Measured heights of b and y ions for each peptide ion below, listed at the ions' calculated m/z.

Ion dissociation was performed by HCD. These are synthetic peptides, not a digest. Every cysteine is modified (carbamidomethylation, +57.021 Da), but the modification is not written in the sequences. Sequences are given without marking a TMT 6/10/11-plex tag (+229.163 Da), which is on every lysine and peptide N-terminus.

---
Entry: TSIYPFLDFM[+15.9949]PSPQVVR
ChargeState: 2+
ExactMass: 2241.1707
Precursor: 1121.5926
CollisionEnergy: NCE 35
MZ: [175.119,274.187,331.218,373.256,418.250,531.334,598.367,685.399,694.397,774.898,782.452,791.450,929.487,938.518,1051.603,1076.556,1166.630,1191.583,1304.667,1313.698,1451.735,1460.733,1548.788,1711.851,1911.967]
intensity: [179,21,263,21,662,925,147,21,999,11,284,42,32,147,116,147,389,42,21,116,21,53,137,53,11]
ion: ["y_1","y_2","b_1","y_3","b_2","b_3","y_5","y_6","b_4","y_13 2+","y_7","b_5","y_8","b_6","b_7","y_9","b_8","y_10","y_11","b_9","y_12","b_10","y_13","y_14","y_16"]

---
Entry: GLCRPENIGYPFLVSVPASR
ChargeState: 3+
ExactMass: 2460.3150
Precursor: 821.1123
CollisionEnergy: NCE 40
MZ: [175.119,262.151,287.192,358.208,358.707,400.276,430.241,471.755,528.777,560.306,585.319,613.829,616.341,695.361,715.410,716.407,743.887,817.422,828.494,873.964,923.498,942.503,967.014,975.562,1056.546,1072.615,1144.109,1169.630,1226.651,1292.700,1389.715,1405.784,1519.827,1745.922,1746.920]
intensity: [739,90,130,440,110,220,649,180,360,180,110,709,599,859,639,270,340,679,500,260,130,130,60,360,100,999,100,60,220,260,210,90,120,180,150]
ion: ["y_1","y_2","b_1","y_7 2+","b_4 2+","b_2","y_4","b_6 2+","b_7 2+","b_3","b_8 2+","b_9 2+","y_6","b_10 2+","y_7","b_4","b_11 2+","b_12 2+","y_8","b_13 2+","b_14 2+","b_6","b_15 2+","y_9","b_7","y_10","b_19 2+","b_8","b_9","y_12","b_10","y_13","y_14","y_16","b_13"]

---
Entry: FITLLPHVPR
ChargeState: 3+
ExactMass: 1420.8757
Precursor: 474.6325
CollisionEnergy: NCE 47
MZ: [175.119,254.653,272.172,303.180,371.240,377.239,490.323,508.299,591.370,605.352,704.454,718.436,817.539]
intensity: [400,300,669,50,320,999,819,320,859,420,130,20,20]
ion: ["y_1","y_4 2+","y_2","y_5 2+","y_3","b_1","b_2","y_4","b_3","y_5","b_4","y_6","b_5"]

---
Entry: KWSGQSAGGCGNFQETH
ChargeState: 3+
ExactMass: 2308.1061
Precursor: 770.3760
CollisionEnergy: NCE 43
MZ: [156.077,257.124,294.218,386.167,387.257,430.773,459.284,523.313,566.829,587.428,602.348,630.859,659.369,739.385,767.895,773.507,824.917,860.539,917.561,1045.620,1203.689]
intensity: [999,230,50,30,50,60,70,270,260,180,180,180,190,70,110,40,180,40,30,70,30]
ion: ["y_1","y_2","b_1 2+","y_3","b_2 2+","b_3 2+","b_4 2+","b_5 2+","b_6 2+","b_1","b_7 2+","b_8 2+","b_9 2+","b_10 2+","b_11 2+","b_2","b_12 2+","b_3","b_4","b_5","b_7"]

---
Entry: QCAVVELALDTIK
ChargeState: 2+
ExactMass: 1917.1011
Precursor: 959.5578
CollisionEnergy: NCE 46
MZ: [358.229,376.276,489.360,518.259,589.297,590.407,688.365,705.434,787.433,818.518,889.556,916.476,1002.640,1029.560,1100.597,1328.708]
intensity: [659,569,160,889,999,270,789,70,370,40,40,430,20,100,40,10]
ion: ["b_1","y_1","y_2","b_2","b_3","y_3","b_4","y_4","b_5","y_5","y_6","b_6","y_7","b_7","b_8","b_10"]

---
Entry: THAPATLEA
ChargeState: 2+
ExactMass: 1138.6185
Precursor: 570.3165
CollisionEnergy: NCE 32
MZ: [219.098,318.687,331.218,332.182,354.206,404.729,433.229,461.271,468.277,525.793,539.314,601.319,707.404,808.451,921.536]
intensity: [89,133,44,67,555,999,22,289,266,466,955,67,178,244,111]
ion: ["y_2","b_4 2+","b_1","y_3","b_5 2+","b_6 2+","y_4","b_7 2+","b_2","b_8 2+","b_3","y_6","b_5","b_6","b_7"]

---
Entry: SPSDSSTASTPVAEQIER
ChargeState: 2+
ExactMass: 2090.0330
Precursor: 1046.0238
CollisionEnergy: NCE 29
MZ: [175.119,304.162,317.202,417.246,501.287,545.304,616.314,674.347,703.346,745.384,790.378,887.926,891.426,941.505,962.463,1042.553,1049.495,1129.585,1150.542,1200.622,1301.670,1346.664,1388.702,1417.701,1475.734,1546.743,1590.761,1677.793,1774.845,1916.929]
intensity: [290,30,759,30,60,210,999,60,90,90,80,230,100,410,140,110,130,220,310,160,120,120,120,80,929,120,40,60,509,110]
ion: ["y_1","y_2","b_1","y_3","b_3","y_4","b_4","y_5","b_5","y_6","b_6","y_17 2+","b_7","y_8","b_8","y_9","b_9","y_10","b_10","y_11","y_12","b_12","y_13","b_13","y_14","b_14","y_15","y_16","y_17","b_17"]